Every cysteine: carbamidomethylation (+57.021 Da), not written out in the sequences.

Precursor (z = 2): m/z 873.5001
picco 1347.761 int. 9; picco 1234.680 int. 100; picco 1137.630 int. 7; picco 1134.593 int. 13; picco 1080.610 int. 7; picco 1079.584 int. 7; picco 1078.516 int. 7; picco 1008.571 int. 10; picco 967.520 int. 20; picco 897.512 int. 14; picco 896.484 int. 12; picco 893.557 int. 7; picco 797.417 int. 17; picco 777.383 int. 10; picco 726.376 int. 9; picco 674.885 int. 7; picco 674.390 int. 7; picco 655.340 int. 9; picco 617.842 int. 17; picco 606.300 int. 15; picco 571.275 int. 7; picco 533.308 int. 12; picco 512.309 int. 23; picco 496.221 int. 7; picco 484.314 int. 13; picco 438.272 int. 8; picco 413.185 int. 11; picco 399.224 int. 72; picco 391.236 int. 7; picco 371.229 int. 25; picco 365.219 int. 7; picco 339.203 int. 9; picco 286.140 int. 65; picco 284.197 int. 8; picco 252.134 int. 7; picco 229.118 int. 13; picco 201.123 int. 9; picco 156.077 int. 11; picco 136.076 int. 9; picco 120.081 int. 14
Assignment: DLGLLPGIAVAASLIDAH, probability 99%
PTMs: none
Theoretical neutral mass: 1744.9723 Da
Error: +7.6 ppm
Share of listed intensity explained: 74%
Protein's organism: Homo sapiens
Precursor neutral mass: 1744.986 Da
Order not shown by the fragments: D1-L2, S13-A17
Fragment matches: y1 (156.077), a2 (201.123), b2 (229.118), internal LGL (284.197), b3 (286.140), internal PGIA (339.203), a4 (371.229), b4 (399.224), internal PGIAV (438.272), a5 (484.314), b5 (512.309), y13(2+) (617.842), y6 (655.340), y14(2+) (674.390), y7 (726.376), y8 (797.417), y9 (896.484), y10 (967.520), y11 (1080.610), y12 (1137.630), y13 (1234.680), y14 (1347.761)

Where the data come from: Sampled organism(s): Homo sapiens. Experimental condition: material: prostate tissue, FFPE radical prostatectomy; extract: whole cell protein extract, FASP digest; method: super-SILAC spike-in, SAX fractionation, Q Exactive. The spectra were recorded with HCD fragmentation.